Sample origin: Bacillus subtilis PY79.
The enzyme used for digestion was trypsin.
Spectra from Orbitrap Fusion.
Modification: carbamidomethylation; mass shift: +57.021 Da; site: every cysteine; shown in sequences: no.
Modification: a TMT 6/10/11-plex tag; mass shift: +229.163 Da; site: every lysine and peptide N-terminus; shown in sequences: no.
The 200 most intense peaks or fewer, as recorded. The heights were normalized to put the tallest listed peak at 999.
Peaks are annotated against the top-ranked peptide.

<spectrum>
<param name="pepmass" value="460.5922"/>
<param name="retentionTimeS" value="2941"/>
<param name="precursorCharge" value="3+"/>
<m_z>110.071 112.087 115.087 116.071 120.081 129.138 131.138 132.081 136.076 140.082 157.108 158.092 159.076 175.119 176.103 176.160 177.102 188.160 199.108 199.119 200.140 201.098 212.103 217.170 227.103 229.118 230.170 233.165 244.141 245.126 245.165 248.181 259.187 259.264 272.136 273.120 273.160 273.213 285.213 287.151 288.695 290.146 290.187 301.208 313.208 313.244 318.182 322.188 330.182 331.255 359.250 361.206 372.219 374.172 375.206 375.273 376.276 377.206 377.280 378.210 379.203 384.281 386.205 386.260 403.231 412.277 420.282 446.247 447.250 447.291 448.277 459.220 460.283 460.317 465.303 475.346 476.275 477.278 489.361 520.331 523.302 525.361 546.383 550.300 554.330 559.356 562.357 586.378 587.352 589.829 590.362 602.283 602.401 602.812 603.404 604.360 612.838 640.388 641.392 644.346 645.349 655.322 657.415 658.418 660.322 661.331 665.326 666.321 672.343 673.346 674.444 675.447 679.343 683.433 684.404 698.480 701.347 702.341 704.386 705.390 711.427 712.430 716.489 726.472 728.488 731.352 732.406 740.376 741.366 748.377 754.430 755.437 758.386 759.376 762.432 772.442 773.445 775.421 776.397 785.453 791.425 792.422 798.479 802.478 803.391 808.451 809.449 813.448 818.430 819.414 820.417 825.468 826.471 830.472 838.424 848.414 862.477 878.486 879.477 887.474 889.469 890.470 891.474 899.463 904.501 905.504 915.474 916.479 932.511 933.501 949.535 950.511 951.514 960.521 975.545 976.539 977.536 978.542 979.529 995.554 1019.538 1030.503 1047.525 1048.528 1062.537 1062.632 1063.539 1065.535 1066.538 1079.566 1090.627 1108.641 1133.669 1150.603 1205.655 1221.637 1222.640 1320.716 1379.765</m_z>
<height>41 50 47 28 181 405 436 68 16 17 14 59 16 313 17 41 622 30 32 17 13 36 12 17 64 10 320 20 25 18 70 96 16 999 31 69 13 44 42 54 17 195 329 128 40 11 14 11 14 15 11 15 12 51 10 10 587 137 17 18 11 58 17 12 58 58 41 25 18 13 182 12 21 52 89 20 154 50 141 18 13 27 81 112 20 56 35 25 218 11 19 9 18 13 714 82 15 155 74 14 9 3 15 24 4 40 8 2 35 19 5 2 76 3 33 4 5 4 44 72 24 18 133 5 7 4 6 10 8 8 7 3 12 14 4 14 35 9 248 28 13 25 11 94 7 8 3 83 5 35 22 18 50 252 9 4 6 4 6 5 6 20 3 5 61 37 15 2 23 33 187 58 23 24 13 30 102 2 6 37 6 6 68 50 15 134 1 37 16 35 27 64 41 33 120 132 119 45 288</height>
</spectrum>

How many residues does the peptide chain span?
Residue count: 9.

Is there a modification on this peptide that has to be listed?
Yes. Present: deamidation on N8.

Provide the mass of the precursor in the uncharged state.
(m/z − 1.00728) × 3 = 1378.755 Da.

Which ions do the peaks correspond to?
y1 +R at 175.119, y2 +N[+0.9840] at 290.146, y3 +I at 403.231, y4 +F at 550.300, y5 +E at 679.343, y6 +P at 776.397, y8 +FR at 1079.566, b1 +A at 301.208, b2 +F at 448.277, b5 +RPE at 830.472, b6 +F at 977.536, b7 +I at 1090.627, b8 +N[+0.9840] at 1205.655, y1-H2O at 157.108, y1-NH3 at 158.092, y2-H2O at 272.136, y2-NH3 at 273.120, y3-NH3 at 386.205, y5-H2O at 661.331, y6-H2O at 758.386, y6-NH3 at 759.376, y7-NH3 at 915.474, y8-NH3 at 1062.537, b3-NH3 at 587.352, b4-NH3 at 684.404, b5-NH3 at 813.448, b6-NH3 at 960.521, a1 at 273.213, a2 at 420.282, a5 at 802.478, a7 at 1062.632, precursor at 1379.765, PEF internal at 374.172, PEFIN[+0.9840] internal at 602.283, imm R-NH3 at 112.087, imm F at 120.081, cleaved tag at 230.170, reporter ion at 129.138, reporter ion at 131.138, y7-NH3 iso1 at 916.479, b6 iso1 at 978.542, y8-NH3 iso1 at 1063.539

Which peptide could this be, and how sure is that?
AFRPEFIN[+0.9840]R (secure, 99%)

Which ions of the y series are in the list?
y1, y2, y3, y4, y5, y6 and y8.

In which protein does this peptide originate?
Negative regulator of genetic competence ClpC/MecB (clpC, P37571), residues 696 to 704.